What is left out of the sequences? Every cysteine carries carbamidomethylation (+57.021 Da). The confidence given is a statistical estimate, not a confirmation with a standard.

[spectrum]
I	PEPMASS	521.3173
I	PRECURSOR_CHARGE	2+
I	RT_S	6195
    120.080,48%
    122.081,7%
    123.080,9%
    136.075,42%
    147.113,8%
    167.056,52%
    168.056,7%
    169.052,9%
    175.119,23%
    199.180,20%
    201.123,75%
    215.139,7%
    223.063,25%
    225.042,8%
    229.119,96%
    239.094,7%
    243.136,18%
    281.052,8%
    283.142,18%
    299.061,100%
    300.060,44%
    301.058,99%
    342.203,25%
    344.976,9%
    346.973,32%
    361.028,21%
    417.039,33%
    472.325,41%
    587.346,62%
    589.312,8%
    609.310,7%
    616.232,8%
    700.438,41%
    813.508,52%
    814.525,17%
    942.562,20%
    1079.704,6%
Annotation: 175.119 = y1 | 201.123 = a2 | 229.119 = b2 | 342.203 = b3 | 472.325 = y4 | 587.346 = y5 | 700.438 = y6 | 813.508 = y7 | 942.562 = y8
Plausible peptides:
* VELIDLLAR (very strong)
Modified residues: none
Calculated monoisotopic mass: 1040.6230 Da
Mass error: -2.8 ppm
Cleavages seen: 6 of 8
Observed mass: 1040.620 Da
Stretches of unproven order: L6-A8

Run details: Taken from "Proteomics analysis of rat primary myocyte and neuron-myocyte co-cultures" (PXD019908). The origin of the sample is Rattus norvegicus. Recorded for this sample: material: neonatal cardiomyocyte and sympathetic neuron co-culture cells; treatment: co-culture with sympathetic stellate neurons. Cleaved with trypsin. Recorded on Q Exactive.